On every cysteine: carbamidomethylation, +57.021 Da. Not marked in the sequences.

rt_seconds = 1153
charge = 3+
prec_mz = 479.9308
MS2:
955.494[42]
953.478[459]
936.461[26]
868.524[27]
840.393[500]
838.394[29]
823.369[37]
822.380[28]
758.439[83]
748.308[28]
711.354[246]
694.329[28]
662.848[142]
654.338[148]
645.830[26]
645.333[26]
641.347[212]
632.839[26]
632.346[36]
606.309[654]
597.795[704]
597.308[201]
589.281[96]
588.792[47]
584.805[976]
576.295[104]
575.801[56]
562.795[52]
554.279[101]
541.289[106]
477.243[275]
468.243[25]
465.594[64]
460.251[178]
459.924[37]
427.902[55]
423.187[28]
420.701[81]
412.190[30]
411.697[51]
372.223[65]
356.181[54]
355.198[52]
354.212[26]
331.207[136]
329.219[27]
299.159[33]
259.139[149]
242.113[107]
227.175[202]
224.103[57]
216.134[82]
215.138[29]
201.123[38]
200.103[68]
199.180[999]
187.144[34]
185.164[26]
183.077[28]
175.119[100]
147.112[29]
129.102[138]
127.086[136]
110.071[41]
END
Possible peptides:
1. IISK(+43.01)IENHEGVR: 0.90
Chemical formula: C61H104N20O20; Theoretical neutral mass: 1436.7736 Da; Precursor error: -2.1 ppm; Share of listed intensity explained: 67%; Backbone bonds with an ion: 10 of 11; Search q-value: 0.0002; Protein: Pyruvate kinase PKM (PKM, P14618); Protein positions: 267-278; Organism: Homo sapiens; Neutral mass: 1436.771 Da; Stretches of unproven order: G10-V11
Labelled peaks:
  110.071 imm(H)
  175.119 y_1
  199.180 a_2
  201.123 int(IS)
  227.175 b_2
  259.139 int(SK(+43.01))
  299.159 y_5^2
  331.207 y_3
  354.212 int(ISK(+43.01)-18)
  356.181 y_6^2
  372.223 int(ISK(+43.01))
  411.697 y_7-18^2
  412.190 y_7-17^2
  420.701 y_7^2
  460.251 y_4
  468.243 y_8-18^2
  477.243 y_8^2
  554.279 y_9-17^2
  562.795 y_9^2
  597.308 y_5
  597.795 y_10-17^2
  606.309 y_10^2
  632.346 b_11^2
  654.338 y_11-17^2
  662.848 y_11^2
  694.329 y_6-17
  711.354 y_6
  822.380 y_7-18
  823.369 y_7-17
  840.393 y_7
  936.461 y_8-17
  953.478 y_8

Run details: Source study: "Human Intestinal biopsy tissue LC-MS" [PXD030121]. Source organism: Homo sapiens. Conditions of this sample: material: colon biopsy tissue; clinical group: severe ulcerative colitis; treatment: none (no infliximab history). Cleaved with trypsin. Acquisition details: instrument Orbitrap Exploris 480, fragmentation HCD.